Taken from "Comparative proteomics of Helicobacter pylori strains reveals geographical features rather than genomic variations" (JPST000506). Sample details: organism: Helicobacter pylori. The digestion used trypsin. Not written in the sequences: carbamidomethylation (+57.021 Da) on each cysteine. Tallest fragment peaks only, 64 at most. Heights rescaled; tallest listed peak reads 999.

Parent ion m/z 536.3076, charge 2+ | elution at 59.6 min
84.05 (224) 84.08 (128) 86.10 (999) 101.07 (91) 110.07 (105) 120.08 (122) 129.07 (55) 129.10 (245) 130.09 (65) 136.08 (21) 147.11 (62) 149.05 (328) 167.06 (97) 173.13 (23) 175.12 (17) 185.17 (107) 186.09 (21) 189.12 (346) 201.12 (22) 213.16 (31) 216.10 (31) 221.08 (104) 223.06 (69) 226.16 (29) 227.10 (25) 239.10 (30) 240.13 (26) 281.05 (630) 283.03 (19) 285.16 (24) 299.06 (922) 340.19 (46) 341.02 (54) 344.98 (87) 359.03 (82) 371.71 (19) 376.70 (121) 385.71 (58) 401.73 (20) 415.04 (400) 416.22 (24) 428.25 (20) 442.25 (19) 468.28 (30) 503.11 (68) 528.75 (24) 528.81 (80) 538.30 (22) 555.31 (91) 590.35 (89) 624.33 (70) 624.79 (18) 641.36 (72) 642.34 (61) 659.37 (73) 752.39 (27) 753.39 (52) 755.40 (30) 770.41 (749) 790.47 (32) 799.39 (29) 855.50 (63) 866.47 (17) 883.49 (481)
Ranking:
1. KPELSSQLVA (confident)
Mods: none; Chemical formula: C47H82N12O16; Precursor error: +3.2 ppm; Intensity explained: 45%; Bonds covered: 6 of 9; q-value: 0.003
Annotation:
189.12 y2
226.16 b2
468.28 b4
555.31 b5
642.34 b6
770.41 b7
385.71 b7 2+
883.49 b8
442.25 b8 2+
624.33 b6-H2O
752.39 b7-H2O
376.70 b7-H2O 2+
866.47 b8-NH3
855.50 a8
340.19 internal PEL
416.22 internal LSSQ
84.05 immonium E-H2O
84.08 immonium K-NH3
86.10 immonium L/I
101.07 immonium Q